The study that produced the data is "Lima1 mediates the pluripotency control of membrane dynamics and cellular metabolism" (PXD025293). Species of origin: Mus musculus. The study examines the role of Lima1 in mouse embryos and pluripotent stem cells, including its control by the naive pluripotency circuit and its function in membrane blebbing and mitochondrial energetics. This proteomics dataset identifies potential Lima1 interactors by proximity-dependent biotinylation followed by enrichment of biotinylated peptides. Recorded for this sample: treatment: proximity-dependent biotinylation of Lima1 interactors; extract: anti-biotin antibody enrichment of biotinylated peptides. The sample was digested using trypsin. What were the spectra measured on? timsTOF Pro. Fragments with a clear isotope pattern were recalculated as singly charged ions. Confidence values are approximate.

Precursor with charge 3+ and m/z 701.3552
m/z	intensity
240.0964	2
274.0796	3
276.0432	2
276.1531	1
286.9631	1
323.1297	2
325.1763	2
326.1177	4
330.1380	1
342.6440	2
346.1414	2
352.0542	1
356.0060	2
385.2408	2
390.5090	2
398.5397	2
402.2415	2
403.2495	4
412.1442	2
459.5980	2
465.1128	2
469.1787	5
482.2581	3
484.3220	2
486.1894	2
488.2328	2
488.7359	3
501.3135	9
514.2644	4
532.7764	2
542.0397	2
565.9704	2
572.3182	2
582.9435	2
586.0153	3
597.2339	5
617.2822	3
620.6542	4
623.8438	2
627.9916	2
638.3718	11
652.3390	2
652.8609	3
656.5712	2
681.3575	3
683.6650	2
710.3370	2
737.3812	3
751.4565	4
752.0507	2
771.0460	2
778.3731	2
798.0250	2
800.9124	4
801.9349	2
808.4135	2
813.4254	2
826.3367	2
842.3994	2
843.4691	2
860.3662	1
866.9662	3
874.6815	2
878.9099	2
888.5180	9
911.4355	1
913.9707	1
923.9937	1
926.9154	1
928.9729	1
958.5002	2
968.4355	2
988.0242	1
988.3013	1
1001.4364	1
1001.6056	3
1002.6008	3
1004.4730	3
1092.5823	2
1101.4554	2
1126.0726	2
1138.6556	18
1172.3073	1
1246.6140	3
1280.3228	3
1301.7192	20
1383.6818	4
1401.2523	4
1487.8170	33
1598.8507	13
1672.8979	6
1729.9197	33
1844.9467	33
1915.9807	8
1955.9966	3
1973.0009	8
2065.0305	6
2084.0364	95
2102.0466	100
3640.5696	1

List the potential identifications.
EGADGGQSVYHIHLHVLGGR, probability 0.99

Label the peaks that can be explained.
mz,ion
2102.05,prec
1487.82,y13
1729.92,y16
1844.95,y17
1301.72,y11
1138.66,y10
1598.85,y14-NH3
638.37,y6
888.52,y8
501.31,y5
1915.98,y18
1973.00,y19
1672.90,y15
751.46,y7
1002.60,y9 iso1
1001.61,y9
958.50,y18²⁺
402.24,y4
240.10,b3-H2O
1101.46,b11
842.40,b16-NH3²⁺
412.14,b5-H2O
330.14,internal-GGQS
913.97,y17-H2O²⁺

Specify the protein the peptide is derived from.
Adenosine 5'-monophosphoramidase HINT1 (Hint1, P70349), residues 100 to 119.